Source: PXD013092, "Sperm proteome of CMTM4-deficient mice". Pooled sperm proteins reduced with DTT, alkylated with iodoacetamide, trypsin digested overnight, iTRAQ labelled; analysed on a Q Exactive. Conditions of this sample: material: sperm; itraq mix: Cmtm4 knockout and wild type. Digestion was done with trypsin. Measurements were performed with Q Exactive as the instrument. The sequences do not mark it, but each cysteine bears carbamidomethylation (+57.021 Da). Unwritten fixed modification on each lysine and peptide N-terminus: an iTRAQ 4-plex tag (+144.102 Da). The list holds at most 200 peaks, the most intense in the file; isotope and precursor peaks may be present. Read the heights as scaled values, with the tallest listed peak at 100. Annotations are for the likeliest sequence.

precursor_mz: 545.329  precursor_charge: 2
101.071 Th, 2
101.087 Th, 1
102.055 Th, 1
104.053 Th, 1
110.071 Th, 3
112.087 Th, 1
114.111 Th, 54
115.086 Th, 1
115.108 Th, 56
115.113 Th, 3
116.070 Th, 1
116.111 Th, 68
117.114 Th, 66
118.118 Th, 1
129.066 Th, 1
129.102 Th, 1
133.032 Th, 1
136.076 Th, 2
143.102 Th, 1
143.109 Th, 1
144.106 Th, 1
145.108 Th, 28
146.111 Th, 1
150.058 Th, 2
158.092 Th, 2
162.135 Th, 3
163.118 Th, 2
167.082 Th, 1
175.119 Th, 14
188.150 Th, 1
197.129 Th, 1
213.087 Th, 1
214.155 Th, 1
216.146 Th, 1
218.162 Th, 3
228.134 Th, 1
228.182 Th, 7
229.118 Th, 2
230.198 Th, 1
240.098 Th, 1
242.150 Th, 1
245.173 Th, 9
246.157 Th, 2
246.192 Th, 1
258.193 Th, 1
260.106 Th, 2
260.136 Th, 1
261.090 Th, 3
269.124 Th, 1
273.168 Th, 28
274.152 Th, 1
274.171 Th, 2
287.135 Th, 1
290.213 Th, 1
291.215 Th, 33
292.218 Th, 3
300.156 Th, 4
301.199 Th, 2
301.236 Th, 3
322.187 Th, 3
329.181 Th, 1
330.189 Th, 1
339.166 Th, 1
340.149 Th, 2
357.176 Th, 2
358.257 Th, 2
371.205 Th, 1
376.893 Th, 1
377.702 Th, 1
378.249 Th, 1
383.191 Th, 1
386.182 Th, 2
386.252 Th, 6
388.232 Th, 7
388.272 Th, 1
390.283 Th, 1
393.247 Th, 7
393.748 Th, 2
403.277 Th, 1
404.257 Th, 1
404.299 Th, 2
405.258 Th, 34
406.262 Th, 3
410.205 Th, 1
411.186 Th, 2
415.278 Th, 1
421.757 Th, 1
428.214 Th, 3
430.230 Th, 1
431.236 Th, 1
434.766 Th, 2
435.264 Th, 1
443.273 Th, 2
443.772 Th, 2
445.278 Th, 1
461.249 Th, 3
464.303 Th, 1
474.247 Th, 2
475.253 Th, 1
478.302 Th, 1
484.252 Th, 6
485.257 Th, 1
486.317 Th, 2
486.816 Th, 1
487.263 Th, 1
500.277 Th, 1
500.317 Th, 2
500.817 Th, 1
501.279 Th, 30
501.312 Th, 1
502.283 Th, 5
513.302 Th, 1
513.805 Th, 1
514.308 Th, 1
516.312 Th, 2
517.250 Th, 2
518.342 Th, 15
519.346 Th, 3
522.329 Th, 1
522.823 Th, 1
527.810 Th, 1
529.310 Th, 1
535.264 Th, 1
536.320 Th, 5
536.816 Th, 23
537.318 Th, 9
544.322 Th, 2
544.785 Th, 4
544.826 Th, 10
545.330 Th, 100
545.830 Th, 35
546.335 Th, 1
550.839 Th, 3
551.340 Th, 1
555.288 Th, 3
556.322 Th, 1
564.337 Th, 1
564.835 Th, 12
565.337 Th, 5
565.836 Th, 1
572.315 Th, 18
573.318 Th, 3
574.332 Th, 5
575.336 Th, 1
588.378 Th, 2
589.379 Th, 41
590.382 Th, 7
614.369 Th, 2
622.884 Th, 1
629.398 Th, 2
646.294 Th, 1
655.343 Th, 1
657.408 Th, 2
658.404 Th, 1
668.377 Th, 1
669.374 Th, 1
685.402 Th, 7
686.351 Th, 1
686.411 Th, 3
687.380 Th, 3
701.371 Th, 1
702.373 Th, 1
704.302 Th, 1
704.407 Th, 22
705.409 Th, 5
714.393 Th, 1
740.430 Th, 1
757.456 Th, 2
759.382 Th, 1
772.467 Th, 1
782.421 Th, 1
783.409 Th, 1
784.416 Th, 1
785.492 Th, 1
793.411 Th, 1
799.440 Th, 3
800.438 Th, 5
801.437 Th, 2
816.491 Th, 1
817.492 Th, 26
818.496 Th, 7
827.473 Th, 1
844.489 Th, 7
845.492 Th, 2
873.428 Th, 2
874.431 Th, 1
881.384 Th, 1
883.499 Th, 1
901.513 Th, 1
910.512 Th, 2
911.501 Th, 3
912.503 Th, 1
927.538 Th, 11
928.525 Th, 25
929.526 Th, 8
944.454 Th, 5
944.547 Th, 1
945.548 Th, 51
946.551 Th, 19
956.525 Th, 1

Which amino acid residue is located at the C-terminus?
K, that is, lysine.

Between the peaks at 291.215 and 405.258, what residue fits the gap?
The spacing comes out at 114.043. That corresponds to asparagine (N), residue mass 114.043.

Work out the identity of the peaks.
291.215 (y1+), 405.258 (y2+), 518.342 (y3+), 589.379 (y4+), 704.407 (y5+), 817.492 (y6+), 273.168 (b1+), 386.252 (b2+), 501.279 (b3+), 572.315 (b4+), 685.402 (b5+), 799.440 (b6+), 388.232 (y2-NH3+), 501.312 (y3-NH3+), 687.380 (y5-NH3+), 484.252 (b3-NH3+), 555.288 (b4-NH3+), 668.377 (b5-NH3+), 782.421 (b6-NH3+), 245.173 (a1+), 358.257 (a2+), 544.322 (a4+), 657.408 (a5+), 536.320 (precursor-H2O++), 536.816 (precursor-NH3++), 545.330 (precursor++), 228.134 (internal LN), 229.118 (internal LD), 300.156 (internal LDA), 101.071 (imm. Q), 145.108 (tag ion), 114.111 (tag reporter), 115.108 (tag reporter), 115.113 (tag reporter), 116.111 (tag reporter), 117.114 (tag reporter), 118.118 (tag reporter 13C), 146.111 (tag ion 13C), 274.171 (b1+ 13C), 292.218 (y1+ 13C), 406.262 (y2+ 13C), 485.257 (b3-NH3+ 13C), 502.283 (b3+ 13C), 519.346 (y3+ 13C), 537.318 (precursor-NH3++ 13C), 545.830 (precursor++ 13C), 546.335 (precursor++ 13C2), 573.318 (b4+ 13C), 590.382 (y4+ 13C), 686.411 (b5+ 13C), 705.409 (y5+ 13C), 818.496 (y6+ 13C)

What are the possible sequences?
QLDALNK [confident, 98%]

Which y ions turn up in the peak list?
y1, y2, y3, y4, y5 and y6.

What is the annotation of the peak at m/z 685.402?
The ion observed at m/z 685.402 is b5+. It represents the first 5 residues (QLDAL), charge 1+.

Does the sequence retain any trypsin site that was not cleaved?
None present.